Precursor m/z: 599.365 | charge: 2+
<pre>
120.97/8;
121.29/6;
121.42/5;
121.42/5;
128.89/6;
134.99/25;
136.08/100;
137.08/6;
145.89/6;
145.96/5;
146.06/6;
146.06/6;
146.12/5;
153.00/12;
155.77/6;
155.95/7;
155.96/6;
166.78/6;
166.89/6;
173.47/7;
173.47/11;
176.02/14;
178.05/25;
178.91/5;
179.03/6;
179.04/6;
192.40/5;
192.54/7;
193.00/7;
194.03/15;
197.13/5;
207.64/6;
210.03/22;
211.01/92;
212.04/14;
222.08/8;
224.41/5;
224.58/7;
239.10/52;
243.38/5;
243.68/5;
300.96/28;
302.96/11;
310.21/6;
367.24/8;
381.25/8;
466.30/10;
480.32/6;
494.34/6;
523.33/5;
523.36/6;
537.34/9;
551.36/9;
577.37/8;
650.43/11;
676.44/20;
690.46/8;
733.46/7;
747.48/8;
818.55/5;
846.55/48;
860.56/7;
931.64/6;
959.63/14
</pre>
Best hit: VPVIGPILGLYG [70%]
Interpreted peaks: Y immonium 136.08 | b2 197.13 | y2 239.10 | internal-PVI 310.21 | internal-PVIG 367.24 | internal-IGPI 381.25 | b5 466.30 | internal-PILGL 494.34 | internal-PVIGPI 577.37 | b7 676.44 | a9 818.55 | b9 846.55 | a10 931.64 | b10 959.63

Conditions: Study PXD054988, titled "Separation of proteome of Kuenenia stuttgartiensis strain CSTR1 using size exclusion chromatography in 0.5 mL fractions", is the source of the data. The sample under study is from Candidatus Kuenenia stuttgartensis. Proteins were subjected to digestion with trypsin. Acquired on Orbitrap Fusion with HCD.